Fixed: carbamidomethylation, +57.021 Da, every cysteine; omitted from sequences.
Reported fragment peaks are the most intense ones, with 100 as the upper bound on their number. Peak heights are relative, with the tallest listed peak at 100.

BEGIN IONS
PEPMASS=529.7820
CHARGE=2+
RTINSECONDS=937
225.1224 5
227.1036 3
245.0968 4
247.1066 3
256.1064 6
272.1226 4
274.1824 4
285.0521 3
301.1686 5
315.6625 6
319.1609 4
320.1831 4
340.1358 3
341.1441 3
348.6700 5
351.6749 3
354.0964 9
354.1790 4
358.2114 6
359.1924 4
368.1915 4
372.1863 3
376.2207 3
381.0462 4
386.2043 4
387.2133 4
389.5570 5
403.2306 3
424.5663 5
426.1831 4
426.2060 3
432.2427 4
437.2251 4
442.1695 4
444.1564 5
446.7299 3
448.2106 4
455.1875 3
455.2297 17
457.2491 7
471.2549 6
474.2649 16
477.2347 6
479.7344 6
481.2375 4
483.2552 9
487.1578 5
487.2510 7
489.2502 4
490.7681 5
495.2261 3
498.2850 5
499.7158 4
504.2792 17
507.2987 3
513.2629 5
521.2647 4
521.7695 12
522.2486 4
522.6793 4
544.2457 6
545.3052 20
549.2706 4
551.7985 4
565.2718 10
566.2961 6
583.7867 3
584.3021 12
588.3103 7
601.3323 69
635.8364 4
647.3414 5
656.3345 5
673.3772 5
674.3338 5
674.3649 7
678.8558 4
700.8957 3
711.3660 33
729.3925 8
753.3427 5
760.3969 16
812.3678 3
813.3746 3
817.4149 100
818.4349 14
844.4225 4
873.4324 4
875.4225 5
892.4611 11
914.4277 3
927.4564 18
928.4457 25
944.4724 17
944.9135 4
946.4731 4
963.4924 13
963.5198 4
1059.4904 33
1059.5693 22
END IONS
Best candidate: LQGSQAEAVR, almost certain
Elemental formula: C43H75N15O16; Calculated monoisotopic mass: 1057.5516 Da; Share of listed intensity explained: 28%; Bonds covered: 6 of 9; Protein match: Sorbitol dehydrogenase (CCNA_02929, A0A0H3CDG6); Location: 118-127; Organism: Caulobacter vibrioides; Precursor neutral mass: 1057.549 Da; Stretches of unproven order: L1-Q2, E7-A8, V9-R10
Peak identities: 817.4149 y8, 928.4457 y9-NH3, 545.3052 y5, 927.4564 y9-H2O, 474.2649 y4, 760.3969 y7, 358.2114 a4, 656.3345 y6-NH3, 225.1224 b2-NH3, 386.2043 b4, 368.1915 b4-H2O, 274.1824 y2, 521.2647 precursor-NH3++, 272.1226 internal AEA, 372.1863 y7-NH3++

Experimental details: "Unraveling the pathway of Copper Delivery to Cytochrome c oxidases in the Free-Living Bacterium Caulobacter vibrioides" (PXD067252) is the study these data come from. This sample is of Caulobacter vibrioides NA1000 origin. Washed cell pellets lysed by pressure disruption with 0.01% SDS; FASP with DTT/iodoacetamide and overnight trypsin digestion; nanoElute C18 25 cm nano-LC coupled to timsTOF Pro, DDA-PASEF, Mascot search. Recorded for this sample: strain: NA1000; material: whole cells. Digestion was done with trypsin. Spectra from timsTOF Pro.